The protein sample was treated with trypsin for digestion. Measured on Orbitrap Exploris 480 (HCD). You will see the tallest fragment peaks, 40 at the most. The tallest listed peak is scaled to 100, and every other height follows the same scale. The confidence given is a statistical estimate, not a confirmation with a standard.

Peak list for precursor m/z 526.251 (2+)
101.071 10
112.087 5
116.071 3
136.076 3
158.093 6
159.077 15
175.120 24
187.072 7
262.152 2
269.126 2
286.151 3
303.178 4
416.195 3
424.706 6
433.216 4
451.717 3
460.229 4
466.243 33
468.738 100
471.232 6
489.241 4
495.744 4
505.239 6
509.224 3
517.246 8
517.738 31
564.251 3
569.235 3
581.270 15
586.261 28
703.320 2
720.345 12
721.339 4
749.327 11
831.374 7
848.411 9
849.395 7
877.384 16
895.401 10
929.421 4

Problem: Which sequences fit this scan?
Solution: DAQRDYQR (almost certain)

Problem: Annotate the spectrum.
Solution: 175.12 = y1+, 303.18 = y2+, 466.24 = y3+, 581.27 = y4+, 433.22 = y6++, 468.74 = y7++, 187.07 = b2+, 471.23 = b4+, 586.26 = b5+, 749.33 = b6+, 877.38 = b7+, 158.09 = y1-NH3+, 286.15 = y2-NH3+, 720.35 = y5-NH3+, 848.41 = y6-NH3+, 424.71 = y6-NH3++, 460.23 = y7-NH3++, 569.24 = b5-NH3+, 159.08 = a2+, 517.25 = p-H2O++, 517.74 = p-NH3++, 101.07 = imm Q, 112.09 = imm R-NH3, 136.08 = imm Y